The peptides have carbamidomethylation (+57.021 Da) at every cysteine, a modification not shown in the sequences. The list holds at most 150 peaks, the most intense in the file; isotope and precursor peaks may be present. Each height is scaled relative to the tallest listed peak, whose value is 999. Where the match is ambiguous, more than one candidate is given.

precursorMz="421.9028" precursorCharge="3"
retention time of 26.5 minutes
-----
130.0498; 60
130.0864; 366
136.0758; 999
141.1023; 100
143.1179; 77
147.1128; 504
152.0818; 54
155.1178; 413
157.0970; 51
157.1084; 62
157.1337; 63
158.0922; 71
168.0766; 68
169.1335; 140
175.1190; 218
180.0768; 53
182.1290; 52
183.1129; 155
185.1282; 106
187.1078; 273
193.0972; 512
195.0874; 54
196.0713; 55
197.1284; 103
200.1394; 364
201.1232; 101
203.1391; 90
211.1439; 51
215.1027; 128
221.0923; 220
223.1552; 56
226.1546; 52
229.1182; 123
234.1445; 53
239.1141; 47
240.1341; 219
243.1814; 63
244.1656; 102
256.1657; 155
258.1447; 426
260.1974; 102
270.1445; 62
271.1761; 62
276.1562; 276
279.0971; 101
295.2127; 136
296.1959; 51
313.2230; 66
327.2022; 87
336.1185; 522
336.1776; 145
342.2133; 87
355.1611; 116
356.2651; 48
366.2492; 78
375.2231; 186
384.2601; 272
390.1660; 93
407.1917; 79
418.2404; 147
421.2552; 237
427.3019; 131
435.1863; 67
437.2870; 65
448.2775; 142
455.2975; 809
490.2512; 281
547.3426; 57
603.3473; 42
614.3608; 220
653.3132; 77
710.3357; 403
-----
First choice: KALAAVGYDVEK
Conf.: 99%
Could also be: none close
PTMs: none; Elemental formula: C57H94N14O18; Calculated monoisotopic mass: 1262.6871 Da; Bond coverage: 10 of 11; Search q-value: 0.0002; Source protein: H1.3 linker histone, cluster member (H1-2, F6S2F8); Residues the ladder does not order: K1-A2
Fragment ions:
130.0864,y1-NH3
136.0758,imm(Y)
147.1128,y1
157.0970,internal VG
157.1337,internal AL-CO
182.1290,b2-H2O
183.1129,b2-NH3
185.1282,internal AL
187.1078,internal DV-CO
193.0972,internal GY-CO
200.1394,b2
201.1232,internal VE-CO
215.1027,internal DV
221.0923,internal GY
229.1182,internal VE
256.1657,internal ALA
258.1447,y2-H2O
276.1562,y2
279.0971,internal YD
295.2127,b3-H2O
296.1959,b3-NH3
313.2230,b3
327.2022,internal ALAA
336.1185,internal GYD
356.2651,a4
366.2492,b4-H2O
375.2231,y3
384.2601,b4
427.3019,a5
435.1863,internal VGYD
437.2870,b5-H2O
455.2975,b5
490.2512,y4
653.3132,y5
710.3357,y6

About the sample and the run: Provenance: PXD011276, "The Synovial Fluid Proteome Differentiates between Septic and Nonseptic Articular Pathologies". Derived from Equus caballus. Experimental condition: material: synovial fluid; health: healthy; collection: post mortem, abattoir; extract: ProteoMiner low-abundance protein enrichment, on-bead tryptic digest. Proteolysis: trypsin. Spectra were acquired on Q Exactive.